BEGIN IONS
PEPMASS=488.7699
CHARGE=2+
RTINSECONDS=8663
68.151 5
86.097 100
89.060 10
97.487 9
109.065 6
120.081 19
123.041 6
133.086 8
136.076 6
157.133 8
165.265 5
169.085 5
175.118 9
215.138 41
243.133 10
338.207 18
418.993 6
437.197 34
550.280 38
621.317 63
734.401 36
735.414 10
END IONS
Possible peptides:
* ELLAIC[+45.9877]LR (99%)
Modified residues: methylthio (MMTS) blocking on C6; Calculated monoisotopic mass: 975.5245 Da; Precursor mass error: +0.7 ppm; Cleavages seen: 5 of 7; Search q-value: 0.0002; Protein's organism: Saccharomyces cerevisiae; Observed mass: 975.525 Da; Residues the ladder does not order: E1-L2, C6-L7
Interpreted peaks:
  175.118 y1 +R
  437.197 y3 +C[+45.9877]L
  550.280 y4 +I
  621.317 y5 +A
  734.401 y6 +L
  243.133 b2 +EL
  338.207 b3-18
  215.138 a2
  86.097 immonium L/I

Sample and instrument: The sample derives from Saccharomyces cerevisiae. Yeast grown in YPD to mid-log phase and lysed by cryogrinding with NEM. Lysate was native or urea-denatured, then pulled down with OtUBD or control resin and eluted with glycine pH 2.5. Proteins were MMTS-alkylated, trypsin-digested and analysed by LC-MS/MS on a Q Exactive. Sample details: material: whole cell lysate, affinity pulldown eluate; medium: YPD; time: mid-exponential phase. Cleaved with trypsin. Data acquired on Q Exactive.